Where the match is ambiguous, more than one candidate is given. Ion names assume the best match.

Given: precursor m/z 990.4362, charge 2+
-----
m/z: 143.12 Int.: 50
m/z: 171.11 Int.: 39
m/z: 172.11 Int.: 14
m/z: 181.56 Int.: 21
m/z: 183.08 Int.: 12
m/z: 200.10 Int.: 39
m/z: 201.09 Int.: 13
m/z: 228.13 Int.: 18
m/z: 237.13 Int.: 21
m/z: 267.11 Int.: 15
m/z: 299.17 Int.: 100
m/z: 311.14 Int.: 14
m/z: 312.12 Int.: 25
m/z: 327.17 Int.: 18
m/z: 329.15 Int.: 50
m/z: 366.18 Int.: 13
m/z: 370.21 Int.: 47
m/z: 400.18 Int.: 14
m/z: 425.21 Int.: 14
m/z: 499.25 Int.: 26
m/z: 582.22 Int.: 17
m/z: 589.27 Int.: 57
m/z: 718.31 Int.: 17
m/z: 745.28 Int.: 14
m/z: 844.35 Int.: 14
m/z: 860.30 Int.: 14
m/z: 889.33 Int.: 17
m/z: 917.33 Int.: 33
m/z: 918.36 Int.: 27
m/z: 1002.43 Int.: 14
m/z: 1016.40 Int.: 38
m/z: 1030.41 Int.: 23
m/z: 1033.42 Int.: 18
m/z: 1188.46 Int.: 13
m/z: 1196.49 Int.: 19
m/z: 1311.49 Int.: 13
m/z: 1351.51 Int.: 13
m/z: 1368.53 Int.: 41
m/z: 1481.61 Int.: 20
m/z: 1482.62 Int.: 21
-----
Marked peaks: a(2)+ at 143.12, b(2)+ at 171.11, int QA-CO at 172.11, int AE-H2O at 183.08, int QA at 200.10, int AE at 201.09, int VQ at 228.13, int HV at 237.13, int EH at 267.11, b(3)+ at 299.17, int QAE-H2O at 311.14, int QAE at 329.15, int EHV at 366.18, b(4)+ at 370.21, b(5)+ at 499.25, y(5)+ at 589.27, y(6)+ at 718.31, y(9)-NH3+ at 1016.40, y(9)+ at 1033.42, y(10)+ at 1196.49, y(12)-NH3+ at 1351.51, y(12)+ at 1368.53, y(13)+ at 1481.61, y(13)+ isotope at 1482.62
Sequence: AVQAELGDYDAEEHVGNY (confidence 99%)
Mods: none
Chemical formula: C85H122N22O33
Matched intensity: 71%
Cleavages seen: 9 of 17
Protein: Band 4.1-like protein 1 (EPB41L1, Q9H4G0)
Protein positions: 219-236
Neutral mass: 1978.858 Da

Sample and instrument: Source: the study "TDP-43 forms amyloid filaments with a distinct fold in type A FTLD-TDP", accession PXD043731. Sample source (organism): Homo sapiens. Enzymatic digestion was performed using chymotrypsin. Peptides were fragmented with HCD and the spectra were recorded on Orbitrap Eclipse.